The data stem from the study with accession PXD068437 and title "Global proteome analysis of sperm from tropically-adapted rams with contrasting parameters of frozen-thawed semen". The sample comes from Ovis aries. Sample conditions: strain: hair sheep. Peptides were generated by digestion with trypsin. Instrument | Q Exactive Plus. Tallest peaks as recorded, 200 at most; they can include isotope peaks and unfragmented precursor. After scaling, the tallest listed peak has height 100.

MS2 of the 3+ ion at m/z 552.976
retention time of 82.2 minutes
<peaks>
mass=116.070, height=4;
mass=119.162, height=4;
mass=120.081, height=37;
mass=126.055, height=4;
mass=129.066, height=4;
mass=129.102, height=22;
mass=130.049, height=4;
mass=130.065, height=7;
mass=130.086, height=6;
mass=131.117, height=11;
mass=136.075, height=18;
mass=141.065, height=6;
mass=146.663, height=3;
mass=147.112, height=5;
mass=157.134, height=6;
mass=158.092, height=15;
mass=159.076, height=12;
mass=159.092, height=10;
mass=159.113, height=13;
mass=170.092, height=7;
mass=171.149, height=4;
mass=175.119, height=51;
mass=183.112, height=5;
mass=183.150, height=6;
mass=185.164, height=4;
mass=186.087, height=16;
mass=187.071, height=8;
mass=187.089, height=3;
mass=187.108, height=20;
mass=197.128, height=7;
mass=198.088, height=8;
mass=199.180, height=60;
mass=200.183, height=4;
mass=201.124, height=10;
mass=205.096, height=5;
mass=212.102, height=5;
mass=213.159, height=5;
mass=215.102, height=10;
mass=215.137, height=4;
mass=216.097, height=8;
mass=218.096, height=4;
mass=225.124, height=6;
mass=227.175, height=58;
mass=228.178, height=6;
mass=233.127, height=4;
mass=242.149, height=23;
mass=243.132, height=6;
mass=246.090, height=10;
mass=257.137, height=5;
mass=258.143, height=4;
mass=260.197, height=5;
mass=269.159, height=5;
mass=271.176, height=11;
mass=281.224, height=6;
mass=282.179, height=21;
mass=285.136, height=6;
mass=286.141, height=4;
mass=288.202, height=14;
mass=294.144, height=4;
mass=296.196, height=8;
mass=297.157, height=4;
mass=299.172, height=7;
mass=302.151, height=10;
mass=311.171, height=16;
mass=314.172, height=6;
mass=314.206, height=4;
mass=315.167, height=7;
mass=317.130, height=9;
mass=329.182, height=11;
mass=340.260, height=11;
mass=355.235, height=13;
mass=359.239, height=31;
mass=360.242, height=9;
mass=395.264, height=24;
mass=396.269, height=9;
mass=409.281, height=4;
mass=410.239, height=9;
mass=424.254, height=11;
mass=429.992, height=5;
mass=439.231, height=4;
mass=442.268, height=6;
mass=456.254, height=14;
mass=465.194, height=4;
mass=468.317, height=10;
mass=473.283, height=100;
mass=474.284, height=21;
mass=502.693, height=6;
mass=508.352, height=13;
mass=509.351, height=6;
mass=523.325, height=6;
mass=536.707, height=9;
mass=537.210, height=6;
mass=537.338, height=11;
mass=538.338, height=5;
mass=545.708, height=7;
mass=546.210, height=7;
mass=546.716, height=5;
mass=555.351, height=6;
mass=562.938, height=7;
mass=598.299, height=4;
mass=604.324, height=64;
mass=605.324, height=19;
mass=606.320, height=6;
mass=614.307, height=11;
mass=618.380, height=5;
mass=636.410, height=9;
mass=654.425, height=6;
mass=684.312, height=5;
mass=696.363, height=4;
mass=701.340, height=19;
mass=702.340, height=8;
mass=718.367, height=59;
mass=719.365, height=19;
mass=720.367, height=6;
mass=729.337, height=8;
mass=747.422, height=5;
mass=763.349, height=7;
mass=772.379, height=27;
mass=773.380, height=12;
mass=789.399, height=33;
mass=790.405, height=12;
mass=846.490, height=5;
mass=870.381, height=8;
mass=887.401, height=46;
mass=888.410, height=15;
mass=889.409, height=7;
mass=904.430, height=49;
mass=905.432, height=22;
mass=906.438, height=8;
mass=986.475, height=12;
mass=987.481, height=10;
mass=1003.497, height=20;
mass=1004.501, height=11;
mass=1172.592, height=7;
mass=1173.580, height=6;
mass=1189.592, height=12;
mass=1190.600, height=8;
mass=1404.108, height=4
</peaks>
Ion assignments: y1 +R = 175.119; y2 +L = 288.202; y3 +A = 359.239; y4 +N = 473.283; y5 +M = 604.324; y6 +N = 718.367; y7 +A = 789.399; y8 +D = 904.430; y9 +V = 1003.497; y11 +SV = 1189.592; b2 +LL = 227.175; b3 +L = 340.260; b4 +Q = 468.317; b5 +S = 555.351; y1-NH3 = 158.092; y2-NH3 = 271.176; y4-NH3 = 456.254; y6-NH3 = 701.340; y7-NH3 = 772.379; y8-NH3 = 887.401; y9-NH3 = 986.475; b5-H2O = 537.338; b6-H2O = 636.410; a2 = 199.180; int(DA-CO) = 159.076; int(SV-CO) = 159.113; int(AN) = 186.087; int(DA) = 187.071; int(SV) = 187.108; int(QS-H2O) = 198.088; int(VD) = 215.102; int(QS) = 216.097; int(NM-CO) = 218.096; int(LQ) = 242.149; int(NM) = 246.090; int(VDA) = 286.141; int(QSV-H2O) = 297.157; int(NAL) = 299.172; int(LQS-H2O) = 311.171; int(VVD) = 314.172; int(QSV) = 315.167; int(ANM) = 317.130; int(LQS) = 329.182; int(LLQ) = 355.235; int(LLQS) = 442.268; int(AN) iso1 = 187.089; a2 iso1 = 200.183; b2 iso1 = 228.178; y3 iso1 = 360.242; y4 iso1 = 474.284; b5-H2O iso1 = 538.338; y5 iso1 = 605.324; y6-NH3 iso1 = 702.340; y6 iso1 = 719.365; y6 iso2 = 720.367; y7-NH3 iso1 = 773.380; y7 iso1 = 790.405; y8-NH3 iso1 = 888.410; y8-NH3 iso2 = 889.409; y8 iso1 = 905.432; y8 iso2 = 906.438; y9-NH3 iso1 = 987.481; y9 iso1 = 1004.501; y11 iso1 = 1190.600
Peptide: LLLQSVVDANMNALR - 99%
PTMs: none
Elemental formula: C71H125N21O22S
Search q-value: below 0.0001